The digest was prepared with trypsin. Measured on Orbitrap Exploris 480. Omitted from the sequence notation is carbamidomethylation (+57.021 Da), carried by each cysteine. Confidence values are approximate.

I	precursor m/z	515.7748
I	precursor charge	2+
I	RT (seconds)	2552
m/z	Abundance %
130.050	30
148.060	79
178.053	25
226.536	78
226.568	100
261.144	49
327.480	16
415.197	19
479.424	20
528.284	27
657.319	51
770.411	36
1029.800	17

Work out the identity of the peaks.
148.060: y1+, 261.144: y2+, 415.197: b4+, 528.284: b5+, 657.319: b6+, 770.411: b7+, 130.050: y1-H2O+

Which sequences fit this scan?
1. GNKDIEIIE: secure

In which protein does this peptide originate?
ABC transporter substrate-binding protein (NA23_03665, A0AAI8CK95), residues 323 to 331.

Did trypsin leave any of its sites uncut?
Yes, 1; the enzyme did not cut after K3.

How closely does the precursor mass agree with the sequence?
Compared with the calculated m/z (515.7744), the error amounts to +0.8 ppm.